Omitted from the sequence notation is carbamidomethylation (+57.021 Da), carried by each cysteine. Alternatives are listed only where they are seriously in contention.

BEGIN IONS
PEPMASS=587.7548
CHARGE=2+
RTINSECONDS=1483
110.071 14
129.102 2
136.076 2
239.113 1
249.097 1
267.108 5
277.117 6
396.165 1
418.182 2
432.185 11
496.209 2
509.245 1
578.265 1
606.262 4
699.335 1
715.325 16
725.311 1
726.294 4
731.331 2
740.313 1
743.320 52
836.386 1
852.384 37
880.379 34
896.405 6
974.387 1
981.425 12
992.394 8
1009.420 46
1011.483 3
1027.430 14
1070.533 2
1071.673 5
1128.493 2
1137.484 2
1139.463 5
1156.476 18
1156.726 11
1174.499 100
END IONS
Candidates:
1. YDRGNHHEF (very strong)
Explained intensity: 83%
Bond coverage: 6 of 8
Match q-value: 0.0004
Protein: Vacuolar protein sorting-associated protein 26B (VPS26B, Q4G0F5)
Peak labels: imm. H (110.071), imm. Y (136.076), int(HE-CO) (239.113), int(HE-H2O) (249.097), int(HE) (267.108), y2-H2O (277.117), y3 (432.185), b8-H2O^2+ (496.209), a5 (578.265), b5 (606.262), a6 (715.325), b6-H2O (725.311), b6-NH3 (726.294), y6 (740.313), b6 (743.320), a7 (852.384), b7 (880.379), y7 (896.405), a8 (981.425), b8-NH3 (992.394), b8 (1009.420), p (1174.499)

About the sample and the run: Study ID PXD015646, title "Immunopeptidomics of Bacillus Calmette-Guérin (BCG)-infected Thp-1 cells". No protease was used to prepare these peptides. MS/MS acquired on Orbitrap Fusion Lumos.